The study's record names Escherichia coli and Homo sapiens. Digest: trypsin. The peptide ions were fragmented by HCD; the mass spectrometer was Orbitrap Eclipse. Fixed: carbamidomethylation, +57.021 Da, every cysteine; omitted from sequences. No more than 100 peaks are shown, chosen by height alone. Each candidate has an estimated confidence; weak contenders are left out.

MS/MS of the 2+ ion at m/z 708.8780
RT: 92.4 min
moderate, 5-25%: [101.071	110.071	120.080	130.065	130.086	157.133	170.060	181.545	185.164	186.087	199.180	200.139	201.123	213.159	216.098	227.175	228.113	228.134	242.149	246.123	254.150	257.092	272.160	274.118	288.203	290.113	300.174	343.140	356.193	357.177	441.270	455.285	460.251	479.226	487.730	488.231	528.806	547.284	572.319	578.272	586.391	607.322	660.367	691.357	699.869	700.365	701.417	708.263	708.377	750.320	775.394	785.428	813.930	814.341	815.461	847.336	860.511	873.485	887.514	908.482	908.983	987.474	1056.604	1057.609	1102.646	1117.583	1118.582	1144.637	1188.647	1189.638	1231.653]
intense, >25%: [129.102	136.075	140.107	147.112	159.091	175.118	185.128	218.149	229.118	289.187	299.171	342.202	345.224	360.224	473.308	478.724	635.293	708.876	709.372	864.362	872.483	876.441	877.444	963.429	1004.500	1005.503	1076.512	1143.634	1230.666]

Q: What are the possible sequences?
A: WSSK[Propionyl]GNDIIAAAK
Match confidence: probable
Could also be: none

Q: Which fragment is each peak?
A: 129.10 [y1-H2O], 130.09 [y1-NH3], 147.11 [y1], 159.09 [imm(W)], 200.14 [y2-H2O], 201.12 [y2-NH3], 218.15 [y2], 246.12 [a2], 272.16 [y3-NH3], 274.12 [b2], 289.19 [y3], 342.20 [int DII], 343.14 [b3-H2O], 356.19 [int K[Propionyl]GN], 360.22 [y4], 473.31 [y5], 528.81 [y10^2+], 572.32 [y11^2+], 586.39 [y6], 607.32 [y12-NH3^2+], 699.87 [parent-H2O^2+], 700.37 [parent-NH3^2+], 701.42 [y7], 708.88 [parent^2+], 709.37 [parent^2+ 13C], 814.34 [b7-NH3], 815.46 [y8], 872.48 [y9], 873.49 [y9 13C], 1056.60 [y10], 1057.61 [y10 13C], 1143.63 [y11], 1144.64 [y11 13C], 1230.67 [y12]